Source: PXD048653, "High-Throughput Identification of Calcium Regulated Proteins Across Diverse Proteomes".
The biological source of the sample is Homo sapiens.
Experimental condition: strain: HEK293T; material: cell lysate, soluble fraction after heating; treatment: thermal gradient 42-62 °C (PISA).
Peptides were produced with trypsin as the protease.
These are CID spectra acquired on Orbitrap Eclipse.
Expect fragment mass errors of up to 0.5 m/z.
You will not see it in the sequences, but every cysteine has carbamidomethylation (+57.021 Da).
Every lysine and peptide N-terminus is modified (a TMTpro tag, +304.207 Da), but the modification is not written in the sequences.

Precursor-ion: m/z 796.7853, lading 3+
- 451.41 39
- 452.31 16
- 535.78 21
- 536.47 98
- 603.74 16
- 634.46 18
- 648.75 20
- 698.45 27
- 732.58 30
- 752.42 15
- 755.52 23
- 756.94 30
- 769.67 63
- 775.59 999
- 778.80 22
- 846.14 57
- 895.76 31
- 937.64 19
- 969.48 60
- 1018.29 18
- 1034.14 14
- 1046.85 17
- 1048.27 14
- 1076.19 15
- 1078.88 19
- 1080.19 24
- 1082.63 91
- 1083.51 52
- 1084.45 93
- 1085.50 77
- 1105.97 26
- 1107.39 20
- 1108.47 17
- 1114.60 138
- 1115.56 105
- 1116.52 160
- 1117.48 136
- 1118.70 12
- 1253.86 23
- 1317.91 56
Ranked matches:
* M(ox)FVGGLSW(kyn)DTSKK (speculative, 35%)
Observed mass: 2387.334 Da
Matched peaks:
  536.47 y4(2+)
  846.14 y10(2+)
  1317.91 b9
  451.41 y1
  895.76 y11(2+)
  732.58 y7(2+)
  698.45 b3
  755.52 b4